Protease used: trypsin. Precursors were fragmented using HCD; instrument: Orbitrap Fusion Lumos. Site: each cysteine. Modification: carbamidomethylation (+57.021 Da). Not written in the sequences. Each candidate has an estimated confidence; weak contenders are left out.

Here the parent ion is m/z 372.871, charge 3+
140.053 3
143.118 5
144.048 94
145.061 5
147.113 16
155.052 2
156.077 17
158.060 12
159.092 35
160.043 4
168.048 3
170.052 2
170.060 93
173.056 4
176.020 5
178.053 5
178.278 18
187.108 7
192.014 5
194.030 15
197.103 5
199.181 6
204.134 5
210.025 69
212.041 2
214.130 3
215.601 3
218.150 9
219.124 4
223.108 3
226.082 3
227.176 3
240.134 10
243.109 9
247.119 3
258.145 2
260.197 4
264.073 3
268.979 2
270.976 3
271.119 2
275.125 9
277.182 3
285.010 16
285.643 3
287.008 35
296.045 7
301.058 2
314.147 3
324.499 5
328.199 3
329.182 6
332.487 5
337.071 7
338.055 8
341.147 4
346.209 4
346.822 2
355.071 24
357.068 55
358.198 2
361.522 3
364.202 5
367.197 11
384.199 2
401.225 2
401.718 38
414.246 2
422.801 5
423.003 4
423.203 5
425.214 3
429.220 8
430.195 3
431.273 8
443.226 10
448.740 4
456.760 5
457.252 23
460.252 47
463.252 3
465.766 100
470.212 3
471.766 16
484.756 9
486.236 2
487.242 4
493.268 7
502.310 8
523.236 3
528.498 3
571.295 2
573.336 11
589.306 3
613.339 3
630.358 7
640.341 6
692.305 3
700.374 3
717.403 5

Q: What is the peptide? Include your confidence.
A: WGRSQAARGK - confident, 99%

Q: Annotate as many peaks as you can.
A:
| m/z | ion |
|---|---|
| 147.113 | y1 |
| 159.092 | imm W |
| 187.108 | y2-NH3 |
| 204.134 | y2 |
| 367.197 | parent-NH3^3 |
| 414.246 | y4-NH3 |
| 429.220 | GRSQ internal |
| 431.273 | y4 |
| 456.760 | y9-H2O^2 |
| 457.252 | y9-NH3^2 |
| 465.766 | y9^2 |
| 470.212 | b4-NH3 |
| 487.242 | b4 |
| 502.310 | y5 |
| 613.339 | y6-NH3 |
| 700.374 | y7-NH3 |
| 717.403 | y7 |

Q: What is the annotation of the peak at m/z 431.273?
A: m/z 431.273 represents y4, namely the last 4 residues (ARGK), charge 1+.

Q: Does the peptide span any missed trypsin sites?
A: 2 altogether: after R3 and R8.

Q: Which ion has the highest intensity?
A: What appears at m/z 465.766 is y9^2, namely the last 9 residues (GRSQAARGK), charge 2+.

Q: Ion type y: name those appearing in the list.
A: y1, y2, y4, y5, y7 and y9.